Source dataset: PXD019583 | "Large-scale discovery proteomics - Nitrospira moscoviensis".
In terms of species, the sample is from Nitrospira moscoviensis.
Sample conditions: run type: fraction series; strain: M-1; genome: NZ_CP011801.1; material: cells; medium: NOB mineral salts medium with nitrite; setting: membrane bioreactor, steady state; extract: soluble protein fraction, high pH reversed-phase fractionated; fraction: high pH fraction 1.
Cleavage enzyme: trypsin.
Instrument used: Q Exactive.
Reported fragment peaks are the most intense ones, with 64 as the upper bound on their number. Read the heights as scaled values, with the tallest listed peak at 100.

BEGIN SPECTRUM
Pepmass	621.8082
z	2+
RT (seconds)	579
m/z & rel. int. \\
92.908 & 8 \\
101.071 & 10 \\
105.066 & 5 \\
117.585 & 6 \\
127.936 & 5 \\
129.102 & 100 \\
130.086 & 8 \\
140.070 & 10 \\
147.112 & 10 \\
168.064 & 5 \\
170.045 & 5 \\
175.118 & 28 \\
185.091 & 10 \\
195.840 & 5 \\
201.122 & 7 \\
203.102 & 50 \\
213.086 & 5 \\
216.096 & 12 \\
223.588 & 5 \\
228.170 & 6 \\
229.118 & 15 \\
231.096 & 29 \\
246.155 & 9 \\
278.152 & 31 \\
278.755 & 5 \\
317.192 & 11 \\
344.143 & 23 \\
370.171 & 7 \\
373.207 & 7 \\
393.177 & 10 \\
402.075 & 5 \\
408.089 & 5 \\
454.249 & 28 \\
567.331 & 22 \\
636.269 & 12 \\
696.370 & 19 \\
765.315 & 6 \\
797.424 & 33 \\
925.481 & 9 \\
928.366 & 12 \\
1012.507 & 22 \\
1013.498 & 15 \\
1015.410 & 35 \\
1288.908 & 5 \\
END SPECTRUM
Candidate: TESQTELHAAR
Reliability: 90%
PTMs: none
Chemical formula: C50H83N17O20
Precursor mass error: +1.5 ppm
Share of listed intensity explained: 41%
Cleavages seen: 9 of 10
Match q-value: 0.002
Observed mass: 1241.602 Da
Stretches of unproven order: T1-E2
Marked peaks:
a2: 203.102
y7: 797.424
b2: 231.096
y1: 175.118
y4: 454.249
y5: 567.331
y9: 1012.507
y6: 696.370
y3: 317.192
imm Q: 101.071
y8: 925.481
y2: 246.155
b2-H2O: 213.086